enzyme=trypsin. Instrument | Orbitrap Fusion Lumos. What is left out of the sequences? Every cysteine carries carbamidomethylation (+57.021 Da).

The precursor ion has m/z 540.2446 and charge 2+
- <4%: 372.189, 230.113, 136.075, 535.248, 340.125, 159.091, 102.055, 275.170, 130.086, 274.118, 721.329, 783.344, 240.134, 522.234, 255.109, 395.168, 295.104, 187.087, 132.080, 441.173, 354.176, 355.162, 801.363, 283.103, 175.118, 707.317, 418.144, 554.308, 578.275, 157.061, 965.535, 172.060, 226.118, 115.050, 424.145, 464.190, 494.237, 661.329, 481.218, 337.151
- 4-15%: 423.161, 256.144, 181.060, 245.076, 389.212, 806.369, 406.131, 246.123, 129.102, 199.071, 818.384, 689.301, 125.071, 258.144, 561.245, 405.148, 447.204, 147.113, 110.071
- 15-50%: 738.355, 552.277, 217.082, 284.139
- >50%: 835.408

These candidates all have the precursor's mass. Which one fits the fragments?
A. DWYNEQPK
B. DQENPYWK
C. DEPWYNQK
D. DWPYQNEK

C, which is DEPWYNQK.

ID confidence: 0.99
Explained peaks: 102.055 is immonium E, 129.102 is y1-H2O, 130.086 is y1-NH3, 136.075 is immonium Y, 147.113 is y1, 159.091 is immonium W, 217.082 is a2, 245.076 is b2, 256.144 is int(PW-CO), 258.144 is y2-NH3, 275.170 is y2, 284.139 is int(PW), 372.189 is y3-NH3, 389.212 is y3, 447.204 is int(PWY), 464.190 is int(WYN), 535.248 is y4-NH3, 552.277 is y4, 561.245 is int(PWYN), 689.301 is int(PWYNQ), 721.329 is y5-NH3, 738.355 is y5, 818.384 is y6-NH3, 835.408 is y6